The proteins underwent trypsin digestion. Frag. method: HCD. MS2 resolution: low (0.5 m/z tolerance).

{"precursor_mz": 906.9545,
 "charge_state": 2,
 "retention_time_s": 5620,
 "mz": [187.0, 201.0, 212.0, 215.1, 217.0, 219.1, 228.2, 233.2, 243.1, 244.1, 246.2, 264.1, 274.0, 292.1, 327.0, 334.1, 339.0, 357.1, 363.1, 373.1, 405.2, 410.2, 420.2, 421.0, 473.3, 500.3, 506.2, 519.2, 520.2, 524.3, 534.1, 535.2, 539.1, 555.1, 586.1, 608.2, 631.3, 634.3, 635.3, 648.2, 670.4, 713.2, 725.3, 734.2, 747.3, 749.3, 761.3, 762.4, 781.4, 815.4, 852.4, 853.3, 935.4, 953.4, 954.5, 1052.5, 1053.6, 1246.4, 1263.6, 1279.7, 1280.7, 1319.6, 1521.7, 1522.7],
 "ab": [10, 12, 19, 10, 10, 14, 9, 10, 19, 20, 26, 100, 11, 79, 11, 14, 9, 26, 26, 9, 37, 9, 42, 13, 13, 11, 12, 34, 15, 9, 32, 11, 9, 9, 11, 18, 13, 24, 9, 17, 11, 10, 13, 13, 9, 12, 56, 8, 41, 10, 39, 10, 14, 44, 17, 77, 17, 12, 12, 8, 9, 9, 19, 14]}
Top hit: [Carbamidomethyl]-SFLENLVTAFDVGSEK
Match confidence: favoured
Precursor neutral mass: 1811.894 Da
What each peak is: a2 at 264.1, b2 at 292.1, y10 at 1052.5, b6 at 761.3, y9 at 953.4, y4 at 420.2, y7 at 781.4, y8 at 852.4, b3 at 405.2, y5 at 519.2, b4 at 534.1, y3 at 363.1, y6 at 634.3, y14 at 1521.7, b5 at 648.2, y9 iso1 at 954.5, y10 iso1 at 1053.6, y5 iso1 at 520.2, y14 iso1 at 1522.7, y9-H2O at 935.4, b5-NH3 or y12-H2O²⁺ at 631.3, a4 at 506.2, b2-H2O at 274.0, b4 iso1 at 535.2, y8 iso1 at 853.3, y6 iso1 at 635.3, b6 iso1 at 762.4, y12 at 1279.7